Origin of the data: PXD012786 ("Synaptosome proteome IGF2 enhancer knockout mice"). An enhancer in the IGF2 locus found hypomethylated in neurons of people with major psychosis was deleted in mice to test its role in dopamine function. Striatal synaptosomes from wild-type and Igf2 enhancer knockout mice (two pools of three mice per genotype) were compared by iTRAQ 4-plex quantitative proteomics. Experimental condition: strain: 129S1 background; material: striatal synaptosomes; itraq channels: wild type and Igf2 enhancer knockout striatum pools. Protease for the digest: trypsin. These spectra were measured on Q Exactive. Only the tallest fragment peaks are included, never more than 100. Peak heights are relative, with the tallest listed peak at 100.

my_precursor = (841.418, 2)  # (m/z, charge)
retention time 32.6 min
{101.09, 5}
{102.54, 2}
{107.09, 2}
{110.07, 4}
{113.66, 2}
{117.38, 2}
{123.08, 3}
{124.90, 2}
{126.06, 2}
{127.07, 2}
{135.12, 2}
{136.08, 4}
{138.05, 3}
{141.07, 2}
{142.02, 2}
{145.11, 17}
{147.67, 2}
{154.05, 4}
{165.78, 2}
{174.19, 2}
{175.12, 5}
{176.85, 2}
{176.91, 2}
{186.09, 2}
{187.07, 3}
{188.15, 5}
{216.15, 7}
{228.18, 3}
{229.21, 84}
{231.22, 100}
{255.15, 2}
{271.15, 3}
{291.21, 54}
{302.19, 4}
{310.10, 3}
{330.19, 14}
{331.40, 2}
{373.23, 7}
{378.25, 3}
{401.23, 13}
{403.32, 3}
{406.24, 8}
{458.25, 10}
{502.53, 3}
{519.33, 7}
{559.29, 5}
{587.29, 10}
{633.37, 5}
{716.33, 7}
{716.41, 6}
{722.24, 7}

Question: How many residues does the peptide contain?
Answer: Peptide length = 13 residues.

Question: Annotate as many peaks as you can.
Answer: y1 = 291.21; y2 = 406.24; y3 = 519.33; y4 = 633.37; b1 = 216.15; b2 = 330.19; b3 = 401.23; b4 = 458.25; b5 = 587.29; b6 = 716.33; y5-CH4SO = 716.41; a1 = 188.15; a2 = 302.19; a3 = 373.23; a5 = 559.29; cleaved tag = 145.11

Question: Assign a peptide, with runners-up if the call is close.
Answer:
#1 [+144.1021]-ANAGEESVM[+15.9949]NLDK[+144.1021] 0.99